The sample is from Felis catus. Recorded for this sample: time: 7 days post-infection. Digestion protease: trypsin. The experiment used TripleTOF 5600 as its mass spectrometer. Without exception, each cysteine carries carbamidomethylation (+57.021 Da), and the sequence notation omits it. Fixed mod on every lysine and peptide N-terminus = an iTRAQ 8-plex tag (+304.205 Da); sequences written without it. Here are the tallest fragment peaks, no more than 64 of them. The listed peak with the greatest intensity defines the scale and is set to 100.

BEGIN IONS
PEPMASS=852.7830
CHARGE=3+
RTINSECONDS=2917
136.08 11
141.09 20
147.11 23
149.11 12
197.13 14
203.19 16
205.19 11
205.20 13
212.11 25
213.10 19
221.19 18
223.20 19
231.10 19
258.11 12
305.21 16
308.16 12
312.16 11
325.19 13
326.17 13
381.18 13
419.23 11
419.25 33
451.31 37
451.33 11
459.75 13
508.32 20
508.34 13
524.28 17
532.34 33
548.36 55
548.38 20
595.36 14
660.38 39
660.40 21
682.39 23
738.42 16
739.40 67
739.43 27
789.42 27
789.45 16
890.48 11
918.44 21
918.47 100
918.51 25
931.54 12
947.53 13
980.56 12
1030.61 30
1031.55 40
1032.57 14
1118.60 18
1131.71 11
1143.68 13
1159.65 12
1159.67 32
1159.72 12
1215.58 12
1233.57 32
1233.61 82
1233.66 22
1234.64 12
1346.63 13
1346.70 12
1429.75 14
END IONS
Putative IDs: {"NLQEEISDLTEQLGSSGK": 0.99}
Modified residues: only the fixed ones; Chemical formula: C94[13C]14H182N28[15N]2O40; Intensity explained: 36%; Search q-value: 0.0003; Taxon: Felis catus; Observed mass: 2555.327 Da; Order not fixed by the main ion series: T10-E11, Q12-L13
Marked peaks: y1 (451.31), y2 (508.34), y3 (595.36), y4 (682.39), y5 (739.43), y7 (980.56), b1 (419.25), b2 (532.34), b3 (660.40), b4 (789.45), b5 (918.47), b6 (1031.55), b7 (1118.60), b8 (1233.61), b9 (1346.70), b10-18 (1429.75), a5 (890.48)